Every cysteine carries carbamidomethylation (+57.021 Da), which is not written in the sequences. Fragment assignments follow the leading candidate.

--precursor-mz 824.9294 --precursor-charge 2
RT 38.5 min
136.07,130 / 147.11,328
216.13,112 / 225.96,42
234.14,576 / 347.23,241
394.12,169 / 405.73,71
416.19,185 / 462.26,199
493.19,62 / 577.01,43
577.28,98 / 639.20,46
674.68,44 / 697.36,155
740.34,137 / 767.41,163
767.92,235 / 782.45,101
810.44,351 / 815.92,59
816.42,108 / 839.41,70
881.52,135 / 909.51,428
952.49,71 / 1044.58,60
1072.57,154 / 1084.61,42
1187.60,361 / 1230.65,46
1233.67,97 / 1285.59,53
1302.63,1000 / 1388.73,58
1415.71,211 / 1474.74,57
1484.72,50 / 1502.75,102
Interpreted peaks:
ion	m/z
y1 +K	147.11
y2 +S	234.14
y3 +L	347.23
y4 +D	462.26
y5 +D	577.28
y6 +Y	740.34
y7 +V	839.41
y8 +I	952.49
y11 +PAL	1233.67
y14++ +SGR	767.41
b4	416.19
b7 +PAL	697.36
b8 +I	810.44
b8++	405.73
b9 +V	909.51
b10 +Y	1072.57
b11 +D	1187.60
b12 +D	1302.63
b13 +L	1415.71
b14 +S	1502.75
y2-H2O	216.13
b12-NH3	1285.59
b14-H2O	1484.72
a8	782.45
a9	881.52
a10	1044.58
a14	1474.74
precursor-H2O++	815.92
precursor-NH3++	816.42
int. YDD	394.12
int. VYDD	493.19
imm. Y	136.07
y14++ 13C	767.92
Potential peptides:
1. DSGRPALIVYDDLSK (prob. 0.99)
Formula: C72H117N19O25
Monoisotopic mass: 1647.8468 Da
Bonds covered: 10 of 14
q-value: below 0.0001
Organism: Flavobacterium johnsoniae
Observed mass: 1647.844 Da
Order not fixed by the main ion series: S2-R4, P5-L7

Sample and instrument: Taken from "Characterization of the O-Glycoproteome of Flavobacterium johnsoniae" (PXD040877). Sample from Flavobacterium johnsoniae UW101. The sample: strain: UW101; extract: SDS-PAGE gel bands, trypsin digest. Cleavage enzyme: trypsin. Spectra from Orbitrap Fusion Lumos.